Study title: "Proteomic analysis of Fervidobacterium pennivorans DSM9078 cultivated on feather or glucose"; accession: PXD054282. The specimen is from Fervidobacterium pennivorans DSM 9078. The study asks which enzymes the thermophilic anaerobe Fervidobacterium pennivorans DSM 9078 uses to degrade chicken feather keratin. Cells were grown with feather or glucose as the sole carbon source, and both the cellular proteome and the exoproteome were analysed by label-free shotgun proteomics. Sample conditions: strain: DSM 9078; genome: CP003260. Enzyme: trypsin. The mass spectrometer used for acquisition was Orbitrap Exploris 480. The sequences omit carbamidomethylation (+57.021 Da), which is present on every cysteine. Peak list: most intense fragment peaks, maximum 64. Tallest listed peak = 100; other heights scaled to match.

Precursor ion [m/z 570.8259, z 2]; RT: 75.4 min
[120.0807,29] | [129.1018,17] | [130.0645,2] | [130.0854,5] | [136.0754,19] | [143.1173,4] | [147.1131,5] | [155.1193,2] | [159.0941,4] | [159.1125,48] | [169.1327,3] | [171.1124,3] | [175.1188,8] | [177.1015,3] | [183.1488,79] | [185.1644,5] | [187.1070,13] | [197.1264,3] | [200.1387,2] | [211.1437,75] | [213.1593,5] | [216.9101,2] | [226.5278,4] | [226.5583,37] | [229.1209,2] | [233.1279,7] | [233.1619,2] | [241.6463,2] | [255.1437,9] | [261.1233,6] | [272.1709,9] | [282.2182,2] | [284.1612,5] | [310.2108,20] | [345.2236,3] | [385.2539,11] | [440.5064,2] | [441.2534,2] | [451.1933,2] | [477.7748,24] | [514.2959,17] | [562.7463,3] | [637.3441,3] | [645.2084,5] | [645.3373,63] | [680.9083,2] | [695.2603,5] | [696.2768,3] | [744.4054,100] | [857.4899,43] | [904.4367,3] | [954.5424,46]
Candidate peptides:
- SVPLVMELPR: almost certain
Modified residues: none
Theoretical neutral mass: 1139.6373 Da
Intensity explained: 76%
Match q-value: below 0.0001
Neutral mass: 1139.637 Da
Fragment matches:
[120.0807,29] <?> | [129.1018,17] <?> | [130.0645,2] <?> | [130.0854,5] <?> | [136.0754,19] <?> | [143.1173,4] <?> | [147.1131,5] <?> | [155.1193,2] <?> | [159.0941,4] <?> | [159.1125,48] <a2> | [169.1327,3] <internal VP-CO> | [171.1124,3] <?> | [175.1188,8] <y1> | [177.1015,3] <?> | [183.1488,79] <internal PL-CO> | [185.1644,5] <internal LV-CO> | [187.1070,13] <b2> | [197.1264,3] <internal VP> | [200.1387,2] <?> | [211.1437,75] <internal PL> | [213.1593,5] <internal LV> | [216.9101,2] <?> | [226.5278,4] <?> | [226.5583,37] <?> | [229.1209,2] <?> | [233.1279,7] <?> | [233.1619,2] <?> | [241.6463,2] <?> | [255.1437,9] <y2-NH3> | [261.1233,6] <?> | [272.1709,9] <y2> | [282.2182,2] <?> | [284.1612,5] <b3> | [310.2108,20] <internal VPL> | [345.2236,3] <?> | [385.2539,11] <y3> | [440.5064,2] <?> | [441.2534,2] <internal PLVM> | [451.1933,2] <?> | [477.7748,24] <y8++> | [514.2959,17] <y4> | [562.7463,3] <?> | [637.3441,3] <?> | [645.2084,5] <?> | [645.3373,63] <y5> | [680.9083,2] <?> | [695.2603,5] <?> | [696.2768,3] <?> | [744.4054,100] <y6> | [857.4899,43] <y7> | [904.4367,3] <?> | [954.5424,46] <y8>